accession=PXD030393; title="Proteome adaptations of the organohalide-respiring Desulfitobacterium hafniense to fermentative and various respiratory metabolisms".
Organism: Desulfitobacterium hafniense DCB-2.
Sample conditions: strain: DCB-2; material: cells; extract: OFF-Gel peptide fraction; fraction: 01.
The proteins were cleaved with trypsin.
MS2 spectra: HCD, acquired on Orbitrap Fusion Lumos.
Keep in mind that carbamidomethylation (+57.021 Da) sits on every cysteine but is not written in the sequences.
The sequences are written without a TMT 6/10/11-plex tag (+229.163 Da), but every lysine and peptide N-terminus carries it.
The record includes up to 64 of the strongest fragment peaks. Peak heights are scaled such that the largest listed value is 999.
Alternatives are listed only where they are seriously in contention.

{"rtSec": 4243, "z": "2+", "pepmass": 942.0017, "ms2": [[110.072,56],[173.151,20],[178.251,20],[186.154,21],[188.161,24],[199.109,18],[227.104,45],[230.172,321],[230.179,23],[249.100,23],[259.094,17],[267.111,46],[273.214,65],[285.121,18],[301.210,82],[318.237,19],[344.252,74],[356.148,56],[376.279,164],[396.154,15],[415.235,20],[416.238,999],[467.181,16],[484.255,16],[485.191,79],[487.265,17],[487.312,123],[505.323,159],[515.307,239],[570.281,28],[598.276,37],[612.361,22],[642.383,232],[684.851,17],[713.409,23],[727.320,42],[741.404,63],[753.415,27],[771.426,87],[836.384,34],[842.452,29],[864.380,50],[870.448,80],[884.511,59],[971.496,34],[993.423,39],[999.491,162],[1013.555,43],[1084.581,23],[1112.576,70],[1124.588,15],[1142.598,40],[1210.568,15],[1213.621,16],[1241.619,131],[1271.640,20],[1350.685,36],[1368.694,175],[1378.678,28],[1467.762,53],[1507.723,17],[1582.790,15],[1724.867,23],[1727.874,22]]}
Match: ADVPEEELEHEK [secure]
Calculated monoisotopic mass: 1881.9726 Da
Backbone bonds with an ion: 11 of 11
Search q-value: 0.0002
Protein: Elongation factor Ts (tsf, B8FRG4)
Protein positions: 113-124
Taxon: Desulfitobacterium hafniense
Observed mass: 1881.989 Da
Ion assignments: 110.072: imm(H); 199.109: internal-PE-CO; 227.104: internal-PE; 230.172: cleaved tag; 249.100: internal-EH-H2O; 259.094: internal-EE; 267.111: internal-EH; 273.214: a1; 301.210: b1; 356.148: internal-PEE; 376.279: y1; 396.154: internal-EHE; 416.238: b2; 485.191: internal-PEEE; 487.312: a3; 505.323: y2; 515.307: b3; 598.276: internal-PEEEL; 612.361: b4; 642.383: y3; 684.851: y9++; 713.409: a5; 727.320: internal-PEEELE; 741.404: b5; 753.415: y4-H2O; 771.426: y4; 842.452: a6; 870.448: b6; 884.511: y5; 971.496: a7; 999.491: b7; 1013.555: y6; 1084.581: a8; 1112.576: b8; 1124.588: y7-H2O; 1142.598: y7; 1213.621: a9; 1241.619: b9; 1271.640: y8; 1350.685: y9-H2O; 1368.694: y9; 1378.678: b10; 1467.762: y10; 1507.723: b11; 1582.790: y11